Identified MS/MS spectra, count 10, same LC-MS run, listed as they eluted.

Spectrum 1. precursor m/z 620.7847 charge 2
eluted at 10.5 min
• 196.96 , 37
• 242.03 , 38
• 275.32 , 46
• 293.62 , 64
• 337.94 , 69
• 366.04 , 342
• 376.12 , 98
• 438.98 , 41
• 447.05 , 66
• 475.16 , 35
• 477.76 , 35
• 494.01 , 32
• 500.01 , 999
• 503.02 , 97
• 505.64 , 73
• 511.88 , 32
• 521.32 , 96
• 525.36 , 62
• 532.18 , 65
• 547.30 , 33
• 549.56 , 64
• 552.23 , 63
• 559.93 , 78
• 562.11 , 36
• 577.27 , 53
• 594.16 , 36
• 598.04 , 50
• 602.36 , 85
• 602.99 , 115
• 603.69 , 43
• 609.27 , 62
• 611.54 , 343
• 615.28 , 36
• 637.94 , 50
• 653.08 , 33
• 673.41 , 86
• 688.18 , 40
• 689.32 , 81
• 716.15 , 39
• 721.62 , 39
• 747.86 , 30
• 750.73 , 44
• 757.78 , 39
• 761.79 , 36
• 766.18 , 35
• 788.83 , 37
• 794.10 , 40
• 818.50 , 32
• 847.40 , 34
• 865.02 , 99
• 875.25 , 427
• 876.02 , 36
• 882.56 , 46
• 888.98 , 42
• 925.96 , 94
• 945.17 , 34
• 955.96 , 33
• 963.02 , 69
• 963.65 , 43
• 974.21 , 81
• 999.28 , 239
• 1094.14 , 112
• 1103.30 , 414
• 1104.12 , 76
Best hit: C(nem)HSTVPDTQK (good, 90%)
Share of listed intensity explained: 26%
Backbone bonds with an ion: 4 of 9
Measured neutral mass: 1239.555 Da
Fragment ions: a2 = 337.94; b2 = 366.04; y3 = 376.12; precursor-H2O²⁺ = 611.54; b5 = 653.08; b7 = 865.02; y8 = 875.25; b9 = 1094.14

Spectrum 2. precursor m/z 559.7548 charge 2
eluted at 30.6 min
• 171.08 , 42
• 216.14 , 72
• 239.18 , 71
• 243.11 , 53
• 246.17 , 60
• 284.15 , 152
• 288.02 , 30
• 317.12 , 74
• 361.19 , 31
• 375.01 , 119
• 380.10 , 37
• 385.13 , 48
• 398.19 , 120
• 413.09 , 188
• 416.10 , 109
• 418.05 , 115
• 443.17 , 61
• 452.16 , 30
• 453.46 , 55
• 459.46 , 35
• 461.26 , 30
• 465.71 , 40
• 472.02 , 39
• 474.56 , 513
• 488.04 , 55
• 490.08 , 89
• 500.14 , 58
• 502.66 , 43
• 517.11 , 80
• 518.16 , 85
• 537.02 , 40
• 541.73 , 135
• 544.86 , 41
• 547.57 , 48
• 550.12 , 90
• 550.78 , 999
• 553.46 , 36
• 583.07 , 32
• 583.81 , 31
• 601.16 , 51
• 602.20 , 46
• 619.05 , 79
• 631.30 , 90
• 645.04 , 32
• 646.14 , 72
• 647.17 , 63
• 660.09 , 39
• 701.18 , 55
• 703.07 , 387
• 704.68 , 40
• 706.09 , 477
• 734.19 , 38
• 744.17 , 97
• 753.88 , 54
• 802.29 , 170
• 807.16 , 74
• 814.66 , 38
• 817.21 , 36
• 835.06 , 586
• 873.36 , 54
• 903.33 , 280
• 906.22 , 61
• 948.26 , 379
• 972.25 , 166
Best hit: GLLESEDC(nem)K (firm, 99%)
Share of listed intensity explained: 56%
Backbone bonds with an ion: 7 of 8
Measured neutral mass: 1117.495 Da
Fragment ions: b2 = 171.08; b3 = 284.15; y2 = 375.01; a4 = 385.13; b4 = 413.09; y6²⁺ = 418.05; y3-H2O = 472.02; y7²⁺ = 474.56; y3 = 490.08; b5 = 500.14; precursor-H2O²⁺ = 550.78; y4 = 619.05; y5 = 706.09; b7 = 744.17; y6-H2O = 817.21; y6 = 835.06; y7 = 948.26; b8 = 972.25

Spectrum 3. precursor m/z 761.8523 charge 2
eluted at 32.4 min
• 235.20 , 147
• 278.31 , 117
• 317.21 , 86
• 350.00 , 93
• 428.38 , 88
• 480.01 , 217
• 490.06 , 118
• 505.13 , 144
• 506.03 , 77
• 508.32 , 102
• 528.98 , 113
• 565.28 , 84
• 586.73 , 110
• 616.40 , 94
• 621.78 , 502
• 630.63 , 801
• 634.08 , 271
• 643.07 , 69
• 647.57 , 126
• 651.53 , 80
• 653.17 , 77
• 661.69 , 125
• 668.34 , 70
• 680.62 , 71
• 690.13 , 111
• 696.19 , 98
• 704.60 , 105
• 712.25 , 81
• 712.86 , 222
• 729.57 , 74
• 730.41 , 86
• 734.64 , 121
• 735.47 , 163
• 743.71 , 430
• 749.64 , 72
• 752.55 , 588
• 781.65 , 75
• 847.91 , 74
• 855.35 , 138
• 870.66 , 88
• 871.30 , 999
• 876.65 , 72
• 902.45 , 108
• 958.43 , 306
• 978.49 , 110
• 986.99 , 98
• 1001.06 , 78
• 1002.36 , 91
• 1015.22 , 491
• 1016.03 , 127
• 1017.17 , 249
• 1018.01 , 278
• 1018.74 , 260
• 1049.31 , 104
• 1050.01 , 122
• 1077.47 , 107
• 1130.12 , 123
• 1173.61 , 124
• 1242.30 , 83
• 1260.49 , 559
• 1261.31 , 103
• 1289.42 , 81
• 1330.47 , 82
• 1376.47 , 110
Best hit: YVSGTGSPMYYAAR (firm, 99%)
Share of listed intensity explained: 51%
Backbone bonds with an ion: 8 of 13
Measured neutral mass: 1521.690 Da
Fragment ions: a2 = 235.20; y3 = 317.21; b3 = 350.00; b5-H2O = 490.06; b5 or y9²⁺ = 508.32; b6 = 565.28; y12-H2O²⁺ = 621.78; y12²⁺ = 630.63; b7-H2O = 634.08; y5 = 643.07; y13²⁺ = 680.62; precursor-H2O²⁺ = 752.55; y7 = 871.30; y8 = 958.43; y9 = 1015.22; y9 isotope = 1016.03; y11 = 1173.61; y12 = 1260.49; y12 isotope = 1261.31; b13-H2O = 1330.47

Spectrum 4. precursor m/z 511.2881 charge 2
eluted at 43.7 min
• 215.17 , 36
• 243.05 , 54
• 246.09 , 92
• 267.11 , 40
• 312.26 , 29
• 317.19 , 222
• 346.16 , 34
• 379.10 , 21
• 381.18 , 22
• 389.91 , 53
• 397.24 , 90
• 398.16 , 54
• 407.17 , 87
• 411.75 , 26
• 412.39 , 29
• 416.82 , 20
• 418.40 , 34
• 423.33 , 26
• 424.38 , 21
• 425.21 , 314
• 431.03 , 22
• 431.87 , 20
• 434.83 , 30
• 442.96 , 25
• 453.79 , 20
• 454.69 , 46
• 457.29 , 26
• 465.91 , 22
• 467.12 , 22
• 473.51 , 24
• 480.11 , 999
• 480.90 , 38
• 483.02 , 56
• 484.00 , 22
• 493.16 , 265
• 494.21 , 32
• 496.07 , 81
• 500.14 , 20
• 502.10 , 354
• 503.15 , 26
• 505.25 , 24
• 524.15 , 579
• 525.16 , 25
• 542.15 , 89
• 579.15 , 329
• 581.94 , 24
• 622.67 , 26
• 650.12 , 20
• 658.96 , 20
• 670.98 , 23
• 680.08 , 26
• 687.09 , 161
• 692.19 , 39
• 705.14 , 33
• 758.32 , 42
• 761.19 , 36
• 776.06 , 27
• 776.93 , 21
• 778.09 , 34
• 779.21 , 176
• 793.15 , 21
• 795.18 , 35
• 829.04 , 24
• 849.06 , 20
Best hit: ELSLVYAAR (firm, 99%)
Share of listed intensity explained: 67%
Backbone bonds with an ion: 6 of 8
Measured neutral mass: 1020.562 Da
Fragment ions: b2 = 243.05; y2 = 246.09; y3 = 317.19; b4-H2O = 425.21; b4 = 442.96; y4 = 480.11; precursor-H2O²⁺ = 502.10; b5-H2O = 524.15; b5-H2O isotope = 525.16; b5 = 542.15; y5 = 579.15; b6-H2O = 687.09; y6 = 692.19; b6 = 705.14; b7-H2O = 758.32; y7-H2O = 761.19; y7 = 779.21

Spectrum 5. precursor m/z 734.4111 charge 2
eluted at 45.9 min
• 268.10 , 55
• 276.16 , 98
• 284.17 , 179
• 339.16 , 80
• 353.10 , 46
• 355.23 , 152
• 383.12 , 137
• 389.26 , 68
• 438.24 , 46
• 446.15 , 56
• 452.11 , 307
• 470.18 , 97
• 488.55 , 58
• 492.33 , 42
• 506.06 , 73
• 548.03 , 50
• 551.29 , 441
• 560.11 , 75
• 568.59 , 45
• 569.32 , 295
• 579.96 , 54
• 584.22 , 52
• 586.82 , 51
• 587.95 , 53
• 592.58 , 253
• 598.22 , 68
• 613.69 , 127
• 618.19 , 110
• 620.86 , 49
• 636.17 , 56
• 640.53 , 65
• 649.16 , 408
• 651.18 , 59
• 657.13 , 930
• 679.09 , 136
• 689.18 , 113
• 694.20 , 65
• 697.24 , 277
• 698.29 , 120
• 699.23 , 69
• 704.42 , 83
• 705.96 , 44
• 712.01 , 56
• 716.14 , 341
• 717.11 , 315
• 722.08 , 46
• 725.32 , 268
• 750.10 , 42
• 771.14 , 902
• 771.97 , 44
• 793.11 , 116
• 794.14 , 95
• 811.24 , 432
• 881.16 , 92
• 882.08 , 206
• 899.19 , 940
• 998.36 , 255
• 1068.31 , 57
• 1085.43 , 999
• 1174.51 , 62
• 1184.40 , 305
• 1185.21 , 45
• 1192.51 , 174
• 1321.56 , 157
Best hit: VAIVSVQNPNGLEK (firm, 99%)
Share of listed intensity explained: 77%
Backbone bonds with an ion: 12 of 13
Measured neutral mass: 1466.808 Da
Fragment ions: y2 = 276.16; b3 = 284.17; a4 = 355.23; b4 = 383.12; y3 = 389.26; y4 = 446.15; b5-H2O = 452.11; b5 = 470.18; b6-H2O = 551.29; y5 = 560.11; b6 = 569.32; y11²⁺ = 592.58; y12²⁺ = 649.16; y6 = 657.13; b7-H2O = 679.09; b7 = 697.24; b7 isotope = 698.29; precursor-H2O²⁺ = 725.32; y7 = 771.14; y7 isotope = 771.97; b8-H2O = 793.11; b8 = 811.24; y8-H2O = 881.16; y8 = 899.19; y9 = 998.36; y10-NH3 = 1068.31; y10 = 1085.43; b12-H2O = 1174.51; y11 = 1184.40; y11 isotope = 1185.21; b12 = 1192.51; b13 = 1321.56

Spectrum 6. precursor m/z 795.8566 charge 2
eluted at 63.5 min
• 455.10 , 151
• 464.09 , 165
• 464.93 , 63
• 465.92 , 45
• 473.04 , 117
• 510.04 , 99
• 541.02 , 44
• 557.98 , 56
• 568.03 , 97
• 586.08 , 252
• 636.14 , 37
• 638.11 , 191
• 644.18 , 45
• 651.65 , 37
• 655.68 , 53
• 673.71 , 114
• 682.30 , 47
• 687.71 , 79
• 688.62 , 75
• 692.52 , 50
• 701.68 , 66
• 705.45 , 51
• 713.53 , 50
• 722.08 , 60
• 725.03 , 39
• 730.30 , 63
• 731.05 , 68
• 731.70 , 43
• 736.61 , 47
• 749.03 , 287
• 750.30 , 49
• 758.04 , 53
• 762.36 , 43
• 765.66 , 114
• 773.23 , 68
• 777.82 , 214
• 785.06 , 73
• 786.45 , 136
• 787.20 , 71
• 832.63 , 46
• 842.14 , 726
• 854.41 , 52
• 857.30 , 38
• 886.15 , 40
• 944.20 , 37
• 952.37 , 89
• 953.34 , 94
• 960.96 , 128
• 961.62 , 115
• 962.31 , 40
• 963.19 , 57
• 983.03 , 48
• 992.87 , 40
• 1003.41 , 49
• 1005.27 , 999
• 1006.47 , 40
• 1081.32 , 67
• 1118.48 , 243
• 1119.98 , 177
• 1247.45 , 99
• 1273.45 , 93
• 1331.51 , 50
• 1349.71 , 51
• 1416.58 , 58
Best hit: EDVEIYGFQDGYR (firm, 99%)
Share of listed intensity explained: 54%
Backbone bonds with an ion: 7 of 12
Measured neutral mass: 1589.699 Da
Fragment ions: b4-H2O = 455.10; b4 = 473.04; y4 = 510.04; b5-H2O = 568.03; b5 = 586.08; y5 = 638.11; y11²⁺ = 673.71; b6 = 749.03; precursor-H2O²⁺ = 786.45; y7 = 842.14; b8 = 953.34; y8 = 1005.27; y8 isotope = 1006.47; b9 = 1081.32; y9 = 1118.48; y10 = 1247.45

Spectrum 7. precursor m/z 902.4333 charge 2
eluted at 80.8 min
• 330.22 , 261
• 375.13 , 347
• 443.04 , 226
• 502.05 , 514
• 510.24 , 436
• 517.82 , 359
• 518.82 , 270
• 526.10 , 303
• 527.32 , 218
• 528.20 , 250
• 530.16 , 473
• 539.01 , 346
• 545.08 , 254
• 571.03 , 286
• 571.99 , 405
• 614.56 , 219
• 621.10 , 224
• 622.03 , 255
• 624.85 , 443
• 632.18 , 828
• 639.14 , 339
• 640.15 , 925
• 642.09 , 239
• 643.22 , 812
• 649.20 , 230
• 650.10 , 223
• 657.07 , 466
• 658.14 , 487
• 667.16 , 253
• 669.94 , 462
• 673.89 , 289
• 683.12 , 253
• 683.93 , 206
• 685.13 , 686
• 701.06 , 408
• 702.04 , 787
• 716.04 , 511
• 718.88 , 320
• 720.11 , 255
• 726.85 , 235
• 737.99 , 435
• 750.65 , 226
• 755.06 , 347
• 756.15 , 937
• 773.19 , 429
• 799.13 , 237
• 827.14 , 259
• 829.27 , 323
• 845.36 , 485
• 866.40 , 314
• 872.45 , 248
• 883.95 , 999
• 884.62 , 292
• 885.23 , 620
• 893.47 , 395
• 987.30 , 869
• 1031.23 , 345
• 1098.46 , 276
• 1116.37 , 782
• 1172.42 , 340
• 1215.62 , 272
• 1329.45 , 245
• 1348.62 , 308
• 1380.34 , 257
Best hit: ETEDGGVEGTIDVLDVR (good, 90%)
Share of listed intensity explained: 18%
Backbone bonds with an ion: 7 of 16
Measured neutral mass: 1802.852 Da
Fragment ions: y4 = 502.05; b6-H2O = 571.03; y6 = 716.04; b8-H2O = 799.13; y7 = 829.27; precursor-H2O²⁺ = 893.47; y9 = 987.30; y10-H2O = 1098.46; y10 = 1116.37; y11 = 1215.62; y13 = 1329.45

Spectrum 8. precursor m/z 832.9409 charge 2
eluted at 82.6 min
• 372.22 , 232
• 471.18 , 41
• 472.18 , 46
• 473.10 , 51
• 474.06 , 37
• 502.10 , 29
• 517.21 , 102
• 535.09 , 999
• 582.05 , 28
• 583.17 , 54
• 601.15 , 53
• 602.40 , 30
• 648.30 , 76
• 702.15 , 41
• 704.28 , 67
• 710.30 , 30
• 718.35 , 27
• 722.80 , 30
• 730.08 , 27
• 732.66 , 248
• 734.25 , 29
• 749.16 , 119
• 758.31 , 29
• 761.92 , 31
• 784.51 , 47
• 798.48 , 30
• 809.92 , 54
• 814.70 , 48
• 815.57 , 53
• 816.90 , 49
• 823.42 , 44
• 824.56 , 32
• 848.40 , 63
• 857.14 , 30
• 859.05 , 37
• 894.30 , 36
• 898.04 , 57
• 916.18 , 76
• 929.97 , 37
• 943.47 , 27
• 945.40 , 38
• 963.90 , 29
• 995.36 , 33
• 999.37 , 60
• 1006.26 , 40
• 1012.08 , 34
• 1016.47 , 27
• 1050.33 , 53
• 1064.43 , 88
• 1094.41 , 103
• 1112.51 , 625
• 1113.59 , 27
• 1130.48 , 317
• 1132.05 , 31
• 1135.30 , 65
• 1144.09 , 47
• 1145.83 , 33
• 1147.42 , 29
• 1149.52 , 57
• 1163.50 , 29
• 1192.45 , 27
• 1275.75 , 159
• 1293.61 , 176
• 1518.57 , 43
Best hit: SLSELASEVTIYPQK (firm, 99%)
Share of listed intensity explained: 65%
Backbone bonds with an ion: 8 of 14
Measured neutral mass: 1663.867 Da
Fragment ions: y3 = 372.22; a5 = 502.10; y4-H2O = 517.21; y4 = 535.09; b6-H2O = 583.17; b6 = 601.15; y5 = 648.30; y13²⁺ = 732.66; y6 = 749.16; y7 = 848.40; b10-H2O = 999.37; y9 = 1064.43; b11-H2O = 1112.51; b11-H2O isotope = 1113.59; b11 = 1130.48; b12-H2O = 1275.75; b12 = 1293.61; b14 = 1518.57

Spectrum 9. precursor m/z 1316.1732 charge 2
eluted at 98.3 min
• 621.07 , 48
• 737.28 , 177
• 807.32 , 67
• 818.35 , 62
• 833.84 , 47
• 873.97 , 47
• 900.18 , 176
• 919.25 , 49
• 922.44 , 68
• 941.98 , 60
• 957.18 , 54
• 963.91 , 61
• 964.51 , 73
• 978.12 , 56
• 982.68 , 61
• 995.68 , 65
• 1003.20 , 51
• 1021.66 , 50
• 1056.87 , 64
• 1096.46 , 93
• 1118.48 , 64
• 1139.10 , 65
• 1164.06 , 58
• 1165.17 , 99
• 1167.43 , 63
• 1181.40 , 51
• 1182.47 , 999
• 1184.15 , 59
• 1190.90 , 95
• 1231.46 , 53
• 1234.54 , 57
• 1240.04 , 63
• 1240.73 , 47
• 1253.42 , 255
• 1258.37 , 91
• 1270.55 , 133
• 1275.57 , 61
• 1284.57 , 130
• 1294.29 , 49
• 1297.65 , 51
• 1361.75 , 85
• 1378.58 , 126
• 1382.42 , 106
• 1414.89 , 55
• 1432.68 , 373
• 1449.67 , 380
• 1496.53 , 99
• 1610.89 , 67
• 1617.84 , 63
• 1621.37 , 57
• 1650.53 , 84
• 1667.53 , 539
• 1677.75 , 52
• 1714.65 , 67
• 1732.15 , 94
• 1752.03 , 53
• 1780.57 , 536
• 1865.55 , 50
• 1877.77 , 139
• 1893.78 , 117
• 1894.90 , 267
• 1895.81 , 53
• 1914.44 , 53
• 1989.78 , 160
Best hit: VQNGIILILGNNEAPANYPDNTYK (good, 90%)
Share of listed intensity explained: 66%
Backbone bonds with an ion: 11 of 23
Measured neutral mass: 2630.332 Da
Fragment ions: y6 = 737.28; y7 = 900.18; b9 = 964.51; b10 = 1021.66; b11-NH3 = 1118.48; y10 = 1182.47; b12-H2O = 1231.46; y11 = 1253.42; b13-NH3 = 1361.75; b13 = 1378.58; y12 = 1382.42; b14-NH3 = 1432.68; b14 = 1449.67; y13 = 1496.53; b16 = 1617.84; y15-NH3 = 1650.53; y15 = 1667.53; b17-NH3 = 1714.65; y16 = 1780.57; b18-NH3 = 1877.77; y17 = 1893.78; b18 = 1894.90; b18 isotope = 1895.81; y18-NH3 = 1989.78

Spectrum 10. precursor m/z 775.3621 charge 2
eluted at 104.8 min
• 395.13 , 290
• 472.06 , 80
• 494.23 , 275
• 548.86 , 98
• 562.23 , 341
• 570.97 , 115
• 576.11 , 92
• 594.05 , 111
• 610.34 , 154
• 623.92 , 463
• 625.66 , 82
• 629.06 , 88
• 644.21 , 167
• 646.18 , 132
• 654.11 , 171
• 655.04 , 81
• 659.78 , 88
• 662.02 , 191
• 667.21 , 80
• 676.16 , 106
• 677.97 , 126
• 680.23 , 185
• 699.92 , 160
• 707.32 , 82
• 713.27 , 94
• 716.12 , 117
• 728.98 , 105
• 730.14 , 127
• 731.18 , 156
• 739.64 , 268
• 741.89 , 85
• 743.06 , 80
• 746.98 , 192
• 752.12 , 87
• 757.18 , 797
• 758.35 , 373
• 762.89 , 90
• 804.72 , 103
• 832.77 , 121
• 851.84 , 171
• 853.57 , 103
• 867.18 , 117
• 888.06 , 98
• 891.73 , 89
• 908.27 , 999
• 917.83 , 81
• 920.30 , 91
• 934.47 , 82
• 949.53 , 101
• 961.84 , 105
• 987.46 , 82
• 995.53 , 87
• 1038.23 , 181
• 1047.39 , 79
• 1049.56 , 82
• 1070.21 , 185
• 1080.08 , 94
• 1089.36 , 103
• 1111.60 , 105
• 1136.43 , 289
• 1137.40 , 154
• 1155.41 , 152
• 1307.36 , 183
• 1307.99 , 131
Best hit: EIGNC(nem)PMWVFTK (firm, 99%)
Share of listed intensity explained: 25%
Backbone bonds with an ion: 7 of 11
Measured neutral mass: 1548.710 Da
Fragment ions: y3 = 395.13; y4 = 494.23; y9²⁺ = 625.66; y5 = 680.23; y7 = 908.27; b8-H2O = 1038.23; y8 = 1136.43; b9 = 1155.41; y10 = 1307.36

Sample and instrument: Digestion: trypsin. The measurements used Orbitrap Fusion Lumos as the mass spectrometer and CID for fragmentation. Expect fragment mass errors of up to 0.5 m/z.